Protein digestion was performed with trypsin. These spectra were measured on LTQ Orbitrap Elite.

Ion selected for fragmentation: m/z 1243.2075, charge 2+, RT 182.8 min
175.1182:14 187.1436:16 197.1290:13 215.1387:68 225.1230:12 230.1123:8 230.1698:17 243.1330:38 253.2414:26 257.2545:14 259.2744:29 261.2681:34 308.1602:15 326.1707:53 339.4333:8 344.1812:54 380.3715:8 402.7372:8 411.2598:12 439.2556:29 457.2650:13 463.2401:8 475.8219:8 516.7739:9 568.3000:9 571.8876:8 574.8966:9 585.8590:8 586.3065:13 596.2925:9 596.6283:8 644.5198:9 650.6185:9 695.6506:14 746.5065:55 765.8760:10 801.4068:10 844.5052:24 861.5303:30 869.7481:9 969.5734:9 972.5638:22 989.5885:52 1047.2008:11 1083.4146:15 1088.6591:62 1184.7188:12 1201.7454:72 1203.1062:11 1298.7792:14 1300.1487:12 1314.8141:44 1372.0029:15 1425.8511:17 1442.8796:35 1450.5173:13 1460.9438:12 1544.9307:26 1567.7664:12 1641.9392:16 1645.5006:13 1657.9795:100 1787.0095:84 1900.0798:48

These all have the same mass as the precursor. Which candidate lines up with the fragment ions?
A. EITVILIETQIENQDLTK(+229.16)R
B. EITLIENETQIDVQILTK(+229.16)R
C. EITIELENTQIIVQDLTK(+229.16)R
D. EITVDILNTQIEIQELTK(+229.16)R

Answer: C

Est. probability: 99%
Interpreted peaks: 175.1182 y1, 215.1387 a2, 225.1230 b2-H2O, 230.1123 int TQ, 230.1698 intact tag, 243.1330 b2, 326.1707 b3-H2O, 344.1812 b3, 439.2556 b4-H2O, 457.2650 b4, 568.3000 b5-H2O, 586.3065 b5, 746.5065 y4, 844.5052 y5-NH3, 861.5303 y5, 972.5638 y6-NH3, 989.5885 y6, 1088.6591 y7, 1184.7188 y8-NH3, 1201.7454 y8, 1314.8141 y9, 1425.8511 y10-NH3, 1442.8796 y10, 1657.9795 y12, 1787.0095 y13, 1900.0798 y14